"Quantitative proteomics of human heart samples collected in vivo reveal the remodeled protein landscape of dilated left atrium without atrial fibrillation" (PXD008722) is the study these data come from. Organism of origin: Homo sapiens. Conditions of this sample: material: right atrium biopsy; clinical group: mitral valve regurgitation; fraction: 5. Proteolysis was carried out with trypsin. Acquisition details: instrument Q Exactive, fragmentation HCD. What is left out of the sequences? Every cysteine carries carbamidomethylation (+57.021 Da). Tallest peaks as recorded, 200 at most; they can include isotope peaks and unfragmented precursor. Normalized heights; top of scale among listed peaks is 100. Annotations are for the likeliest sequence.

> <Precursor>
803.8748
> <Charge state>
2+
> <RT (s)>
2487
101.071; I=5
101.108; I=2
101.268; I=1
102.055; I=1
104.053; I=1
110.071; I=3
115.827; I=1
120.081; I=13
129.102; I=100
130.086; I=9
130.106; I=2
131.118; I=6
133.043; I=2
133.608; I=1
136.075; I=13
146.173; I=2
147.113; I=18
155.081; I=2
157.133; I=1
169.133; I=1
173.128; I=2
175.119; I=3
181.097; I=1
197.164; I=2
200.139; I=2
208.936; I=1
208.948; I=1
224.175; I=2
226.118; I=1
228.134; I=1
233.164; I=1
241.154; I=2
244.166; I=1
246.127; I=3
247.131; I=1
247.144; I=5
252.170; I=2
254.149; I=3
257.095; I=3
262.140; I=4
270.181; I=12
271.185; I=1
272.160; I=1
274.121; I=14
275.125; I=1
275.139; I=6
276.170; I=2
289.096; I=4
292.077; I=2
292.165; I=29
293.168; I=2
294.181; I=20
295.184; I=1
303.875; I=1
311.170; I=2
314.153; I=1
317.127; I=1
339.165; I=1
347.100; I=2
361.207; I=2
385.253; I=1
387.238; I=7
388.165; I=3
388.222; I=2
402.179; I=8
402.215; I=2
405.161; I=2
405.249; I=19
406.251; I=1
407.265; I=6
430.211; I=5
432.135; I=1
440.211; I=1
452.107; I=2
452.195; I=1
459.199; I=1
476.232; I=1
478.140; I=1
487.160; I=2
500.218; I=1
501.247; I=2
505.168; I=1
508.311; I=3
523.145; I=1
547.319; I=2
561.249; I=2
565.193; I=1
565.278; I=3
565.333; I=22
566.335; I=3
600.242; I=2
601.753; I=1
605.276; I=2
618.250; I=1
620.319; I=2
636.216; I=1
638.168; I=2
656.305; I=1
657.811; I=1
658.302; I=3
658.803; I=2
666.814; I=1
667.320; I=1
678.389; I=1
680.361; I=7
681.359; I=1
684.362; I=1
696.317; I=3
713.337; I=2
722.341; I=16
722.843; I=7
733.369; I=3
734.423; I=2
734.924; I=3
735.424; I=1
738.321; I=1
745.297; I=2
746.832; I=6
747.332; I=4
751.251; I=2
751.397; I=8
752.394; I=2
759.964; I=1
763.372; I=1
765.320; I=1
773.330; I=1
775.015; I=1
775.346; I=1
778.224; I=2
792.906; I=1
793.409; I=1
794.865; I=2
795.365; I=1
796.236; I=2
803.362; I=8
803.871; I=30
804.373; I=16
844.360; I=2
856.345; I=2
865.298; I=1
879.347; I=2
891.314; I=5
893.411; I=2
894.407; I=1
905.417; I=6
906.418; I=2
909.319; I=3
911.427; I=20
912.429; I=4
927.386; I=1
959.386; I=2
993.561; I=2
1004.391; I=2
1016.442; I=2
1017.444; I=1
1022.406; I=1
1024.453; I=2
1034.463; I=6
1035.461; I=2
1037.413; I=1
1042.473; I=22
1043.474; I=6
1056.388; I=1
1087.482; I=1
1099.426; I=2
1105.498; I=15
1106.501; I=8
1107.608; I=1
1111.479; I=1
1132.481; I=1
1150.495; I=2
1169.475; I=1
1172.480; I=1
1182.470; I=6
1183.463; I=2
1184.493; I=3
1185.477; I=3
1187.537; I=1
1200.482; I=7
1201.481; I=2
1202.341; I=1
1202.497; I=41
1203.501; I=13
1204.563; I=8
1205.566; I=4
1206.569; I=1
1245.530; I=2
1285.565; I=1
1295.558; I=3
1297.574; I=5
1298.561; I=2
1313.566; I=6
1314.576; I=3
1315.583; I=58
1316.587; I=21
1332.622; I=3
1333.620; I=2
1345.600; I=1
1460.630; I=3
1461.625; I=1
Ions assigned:
147.113  y1 +K
294.181  y2 +F
407.265  y3 +L
508.311  y4 +T
565.333  y5 +G
680.361  y6 +D
751.397  y7 +A
911.427  y8 +C
1042.473  y9 +M
1202.497  y10 +C
601.753  y10 2+
1315.583  y11 +L
722.341  y12 2+ +K
292.165  b2 +YK
405.249  b3 +L
565.278  b4 +C
696.317  b5 +M
856.345  b6 +C
927.386  b7 +A
1099.426  b9 +DG
1200.482  b10 +T
1313.566  b11 +L
1460.630  b12 +F
129.102  y1-H2O
130.086  y1-NH3
276.170  y2-H2O
547.319  y5-H2O
893.411  y8-H2O
1024.453  y9-H2O
1184.493  y10-H2O
1185.477  y10-NH3
1297.574  y11-H2O
1298.561  y11-NH3
713.337  y12-H2O 2+
275.139  b2-NH3
387.238  b3-H2O
388.222  b3-NH3
1182.470  b10-H2O
1295.558  b11-H2O
1172.480  a10
1285.565  a11
794.865  precursor-H2O 2+
803.871  precursor 2+
246.127  internal LC-CO
254.149  internal GTL-H2O
272.160  internal GTL
274.121  internal LC
292.077  internal CM
347.100  internal CAD
402.215  internal KLC
405.161  internal LCM
452.107  internal CMC
478.140  internal MCAD
523.145  internal CMCA
565.193  internal LCMC
101.108  imm(K)
104.053  imm(M)
120.081  imm(F)
133.043  imm(C(cam))
136.075  imm(Y)
130.106  y1-H2O M+1
247.131  internal LC-CO M+1
275.125  internal LC M+1
293.168  b2 M+1
295.184  y2 M+1
406.251  b3 M+1
566.335  y5 M+1
681.359  y6 M+1
722.843  y12 2+ M+1
752.394  y7 M+1
795.365  precursor-H2O 2+ M+1
804.373  precursor 2+ M+1
894.407  y8-H2O M+1
912.429  y8 M+1
1043.474  y9 M+1
1183.463  b10-H2O M+1
1201.481  b10 M+1
1203.501  y10 M+1
1314.576  b11 M+1
1316.587  y11 M+1
1461.625  b12 M+1
Interpretation: YKLCMCADGTLFK (confident)
Modifications: only the fixed ones | Molecular formula: C70H111N17O20S3 | Theoretical neutral mass: 1605.7353 Da | Cleavages seen: 12 of 12 | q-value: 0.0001 | Protein: Beta-sarcoglycan (SGCB, Q16585) | Residues: 285-297